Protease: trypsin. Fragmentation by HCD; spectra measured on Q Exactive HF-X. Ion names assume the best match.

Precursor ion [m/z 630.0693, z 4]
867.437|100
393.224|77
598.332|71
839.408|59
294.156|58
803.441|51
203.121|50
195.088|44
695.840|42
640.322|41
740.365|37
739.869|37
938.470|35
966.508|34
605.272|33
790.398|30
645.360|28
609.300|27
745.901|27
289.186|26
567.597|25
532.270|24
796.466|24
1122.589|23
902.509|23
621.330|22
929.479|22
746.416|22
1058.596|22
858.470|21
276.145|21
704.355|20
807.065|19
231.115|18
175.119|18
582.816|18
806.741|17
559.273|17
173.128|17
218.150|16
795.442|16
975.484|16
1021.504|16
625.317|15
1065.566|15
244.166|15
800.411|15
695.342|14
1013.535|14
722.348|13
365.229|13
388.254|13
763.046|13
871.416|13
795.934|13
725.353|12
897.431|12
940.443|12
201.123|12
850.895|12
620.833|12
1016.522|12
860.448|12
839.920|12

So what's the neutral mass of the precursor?
Multiplying (m/z − 1.00728) by 4 gives a neutral mass of 2516.248 Da.

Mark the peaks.
201.123 y2-NH3+; 203.121 a2+; 218.150 y2+; 231.115 b2+; 289.186 y3+; 388.254 y4+; 582.816 y12++; 625.317 b6+; 640.322 y13++; 695.342 y14-H2O++; 695.840 y14-NH3++; 704.355 y14++; 739.869 y15++; 740.365 y15++ isotope; 763.046 y23+++; 790.398 y16++; 796.466 y8+; 806.741 y24+++; 839.408 b8+; 839.920 y17++; 897.431 y18++; 938.470 b9+; 940.443 b19++; 975.484 y20++; 1021.504 b10-H2O+

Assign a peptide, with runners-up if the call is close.
- VMVTHGVDVTAQDSSGHSALHVAAK, probability 0.99
Further peaks fit a co-eluting peptide: HGVVPLATYM(+15.99)R, 2+, precursor 630.33. Ions: 175.119 y1+; 195.088 b2+; 294.156 b3+; 393.224 b4+; 867.437 y7+; 966.508 y8+; 1065.566 y9+; 1122.589 y10+